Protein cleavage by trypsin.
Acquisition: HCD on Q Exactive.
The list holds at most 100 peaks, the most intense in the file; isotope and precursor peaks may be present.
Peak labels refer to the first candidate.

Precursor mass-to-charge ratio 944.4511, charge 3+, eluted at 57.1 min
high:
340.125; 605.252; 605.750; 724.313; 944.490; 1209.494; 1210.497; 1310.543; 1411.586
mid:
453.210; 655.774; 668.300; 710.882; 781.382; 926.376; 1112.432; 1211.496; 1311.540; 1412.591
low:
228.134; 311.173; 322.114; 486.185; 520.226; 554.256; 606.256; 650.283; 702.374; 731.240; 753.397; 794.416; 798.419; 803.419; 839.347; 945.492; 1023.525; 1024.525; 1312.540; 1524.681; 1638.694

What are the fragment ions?
520.226: y4
724.313: y6
839.347: y7
926.376: y8
1112.432: y10
1209.494: y11
605.252: y11²⁺
1310.543: y12
655.774: y12²⁺
1411.586: y13
1524.681: y14
340.125: b3
453.210: b4
554.256: b5
668.300: b6
781.382: b7
1023.525: b8
710.882: b12²⁺
322.114: b3-H2O
650.283: b6-H2O
702.374: b12-NH3²⁺
803.419: b14-NH3²⁺
228.134: internal NL
486.185: internal PGESD
605.750: y11²⁺ M+1
606.256: y11²⁺ M+2
1024.525: b8 M+1
1210.497: y11 M+1
1211.496: y11 M+2
1311.540: y12 M+1
1312.540: y12 M+2
1412.591: y13 M+1

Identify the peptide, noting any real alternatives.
{"DSHITNLK(+114.04)GLNLTTPGESDGFC(+57.02)ANR": "99%"}

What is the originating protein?
Coronin-7 (Coro7, Q9D2V7), residues 481 to 505.